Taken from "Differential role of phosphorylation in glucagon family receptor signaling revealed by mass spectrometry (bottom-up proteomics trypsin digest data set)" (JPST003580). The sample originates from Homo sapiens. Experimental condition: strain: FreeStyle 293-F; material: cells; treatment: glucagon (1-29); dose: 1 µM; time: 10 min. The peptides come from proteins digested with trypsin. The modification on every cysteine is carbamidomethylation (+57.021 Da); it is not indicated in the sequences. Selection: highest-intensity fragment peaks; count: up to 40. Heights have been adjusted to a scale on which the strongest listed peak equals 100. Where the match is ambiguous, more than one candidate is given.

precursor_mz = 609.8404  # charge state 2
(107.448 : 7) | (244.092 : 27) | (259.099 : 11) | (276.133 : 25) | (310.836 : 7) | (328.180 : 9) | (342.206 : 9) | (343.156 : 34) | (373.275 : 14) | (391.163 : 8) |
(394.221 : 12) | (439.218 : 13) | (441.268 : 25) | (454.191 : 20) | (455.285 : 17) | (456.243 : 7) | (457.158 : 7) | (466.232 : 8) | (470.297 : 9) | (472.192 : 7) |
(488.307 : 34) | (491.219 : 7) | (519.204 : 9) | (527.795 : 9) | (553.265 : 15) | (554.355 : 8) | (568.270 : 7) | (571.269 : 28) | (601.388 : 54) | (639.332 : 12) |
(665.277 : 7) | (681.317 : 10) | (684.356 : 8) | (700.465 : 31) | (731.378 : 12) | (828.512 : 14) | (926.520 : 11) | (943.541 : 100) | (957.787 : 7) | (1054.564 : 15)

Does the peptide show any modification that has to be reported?
No modifications to list.

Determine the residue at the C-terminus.
K, lysine.

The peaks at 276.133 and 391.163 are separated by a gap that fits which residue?
The interval measures 115.030 and matches aspartate (D), residue mass 115.027.

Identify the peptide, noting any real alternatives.
FQDQVLDLLK (confident, 99%)

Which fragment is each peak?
{"943.541": "y8", "601.388": "y5", "488.307": "y4", "700.465": "y6", "244.092": "int(QD)", "276.133": "b2", "441.268": "int(VLDL)", "455.285": "int(LDLL)", "1054.564": "b9-H2O", "828.512": "y7", "373.275": "y3", "731.378": "b6", "926.520": "y8-NH3", "470.297": "y4-H2O", "527.795": "y9-NH3++", "391.163": "b3", "456.243": "int(DQVL)"}

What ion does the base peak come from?
Peak m/z 943.541 -> y8: the last 8 residues (DQVLDLLK), charge 1+.

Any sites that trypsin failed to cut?
It has none.

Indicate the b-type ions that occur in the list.
b2, b3 and b6.

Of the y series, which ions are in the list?
y3, y4, y5, y6, y7 and y8.